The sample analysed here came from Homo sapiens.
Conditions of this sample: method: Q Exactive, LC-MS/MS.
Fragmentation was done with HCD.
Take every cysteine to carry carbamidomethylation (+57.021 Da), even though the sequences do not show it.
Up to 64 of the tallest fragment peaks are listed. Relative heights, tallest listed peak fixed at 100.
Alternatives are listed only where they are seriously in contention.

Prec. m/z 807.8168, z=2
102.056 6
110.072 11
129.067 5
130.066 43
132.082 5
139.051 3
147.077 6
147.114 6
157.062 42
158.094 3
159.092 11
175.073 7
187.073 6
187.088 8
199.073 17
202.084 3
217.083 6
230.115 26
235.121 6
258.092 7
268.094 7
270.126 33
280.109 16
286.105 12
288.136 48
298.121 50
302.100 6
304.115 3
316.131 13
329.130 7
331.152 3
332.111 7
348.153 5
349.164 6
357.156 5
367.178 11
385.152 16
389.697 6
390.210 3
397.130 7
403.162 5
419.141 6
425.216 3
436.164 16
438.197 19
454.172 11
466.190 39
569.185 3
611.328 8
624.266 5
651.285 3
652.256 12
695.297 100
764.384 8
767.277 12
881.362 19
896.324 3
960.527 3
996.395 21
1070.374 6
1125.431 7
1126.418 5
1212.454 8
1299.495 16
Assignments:
a1	102.056
immonium H	110.072
int(SS-CO)	147.077
int(SS-H2O)	157.062
immonium W	159.092
int(SS)	175.073
int(GE)	187.073
int(SE-H2O)	199.073
int(SE)	217.083
y2	230.115
int(HP)	235.121
int(PC)	258.092
int(SSE-H2O)	286.105
a2	288.136
b2-H2O	298.121
int(EDG)	302.100
int(SSE)	304.115
b2	316.131
int(PCA)	329.130
int(SED)	332.111
y3-H2O	349.164
y3	367.178
b3-H2O	385.152
b3	403.162
int(SSED)	419.141
int(PCAH)	466.190
y6	695.297
y8	881.362
y9	996.395
y10	1125.431
y11	1212.454
y12	1299.495
Proposed peptide: EWSSEDGEPCAHPN
Certainty: 99%
Mods: only the fixed ones
Elemental formula: C66H91N19O27S
Error: +8.5 ppm
Backbone bonds with an ion: 8 of 13
Protein: Phosphoenolpyruvate carboxykinase, cytosolic [GTP] (PCK1, P35558)
Protein positions: 390-403
Stretches of unproven order: E1-W2, G7-E8, P9-A11, P13-N14